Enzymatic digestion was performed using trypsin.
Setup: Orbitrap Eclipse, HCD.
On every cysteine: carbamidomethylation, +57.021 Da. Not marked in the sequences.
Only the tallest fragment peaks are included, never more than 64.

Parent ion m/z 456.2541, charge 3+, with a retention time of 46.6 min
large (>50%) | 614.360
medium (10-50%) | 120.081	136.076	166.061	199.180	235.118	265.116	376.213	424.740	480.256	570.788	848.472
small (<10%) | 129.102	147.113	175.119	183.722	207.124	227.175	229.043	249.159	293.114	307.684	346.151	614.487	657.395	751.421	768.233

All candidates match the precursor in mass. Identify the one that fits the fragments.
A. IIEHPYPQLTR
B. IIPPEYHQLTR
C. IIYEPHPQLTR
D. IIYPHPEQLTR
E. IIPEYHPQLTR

The peptide is IIYEPHPQLTR (C). How many b and y ions does each candidate match? 5 for A, 3 for B, 9 for C, 3 for D and 7 for E.

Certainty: firm, 99%
Peak labels:
136.076,immonium Y
175.119,y_1
199.180,a_2
207.124,internal PH-28
227.175,b_2
235.118,internal PH
265.116,internal YE-28
293.114,internal YE
307.684,y_5^2
376.213,y_6^2
424.740,y_7^2
480.256,y_8-18^2
570.788,y_9^2
614.360,y_5
751.421,y_6
848.472,y_7